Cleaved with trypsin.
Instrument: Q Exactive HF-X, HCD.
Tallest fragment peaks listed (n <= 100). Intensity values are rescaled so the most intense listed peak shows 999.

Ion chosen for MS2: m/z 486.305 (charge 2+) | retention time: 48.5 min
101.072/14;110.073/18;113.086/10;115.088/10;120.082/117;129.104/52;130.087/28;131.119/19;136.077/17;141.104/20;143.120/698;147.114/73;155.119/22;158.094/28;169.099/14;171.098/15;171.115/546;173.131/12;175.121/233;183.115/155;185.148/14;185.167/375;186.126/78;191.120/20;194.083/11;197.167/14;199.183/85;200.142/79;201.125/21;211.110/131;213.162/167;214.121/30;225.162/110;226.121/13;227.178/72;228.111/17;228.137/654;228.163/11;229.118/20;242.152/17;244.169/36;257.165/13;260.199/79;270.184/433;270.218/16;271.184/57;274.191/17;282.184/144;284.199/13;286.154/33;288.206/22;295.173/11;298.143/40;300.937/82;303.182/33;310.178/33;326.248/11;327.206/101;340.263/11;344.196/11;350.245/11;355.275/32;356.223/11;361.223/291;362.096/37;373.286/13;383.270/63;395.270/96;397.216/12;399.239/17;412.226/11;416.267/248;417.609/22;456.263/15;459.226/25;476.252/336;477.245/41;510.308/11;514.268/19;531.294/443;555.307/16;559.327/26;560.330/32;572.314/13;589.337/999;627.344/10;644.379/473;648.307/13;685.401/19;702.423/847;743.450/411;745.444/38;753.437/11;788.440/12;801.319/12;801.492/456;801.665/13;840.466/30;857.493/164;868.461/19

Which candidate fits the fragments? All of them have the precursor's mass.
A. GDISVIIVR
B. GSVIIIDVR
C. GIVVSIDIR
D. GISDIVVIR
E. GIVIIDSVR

GIVIIDSVR, candidate E. How many b and y ions match? 2 for A, 2 for B, 6 for C, 4 for D and 11 for E.

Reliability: almost certain
Fragment annotation: 143.120 [a2], 158.094 [y1-NH3], 171.115 [b2], 175.121 [y1], 185.167 [internal IV-CO], 199.183 [internal II-CO], 213.162 [internal IV], 227.178 [internal II], 257.165 [y2-NH3], 270.184 [b3], 274.191 [y2], 295.173 [y5 2+], 326.248 [internal IVI], 344.196 [y3-NH3], 355.275 [a4], 361.223 [y3], 383.270 [b4], 459.226 [y4-NH3], 476.252 [y4], 572.314 [y5-NH3], 589.337 [y5], 685.401 [y6-NH3], 702.423 [y6], 801.492 [y7]
Looks chimeric with: LNVLDLQR (2+, m/z 485.79): 228.137 [b2], 303.182 [y2], 327.206 [b3], 416.267 [y3], 531.294 [y4], 644.379 [y5], 743.450 [y6], 857.493 [y7]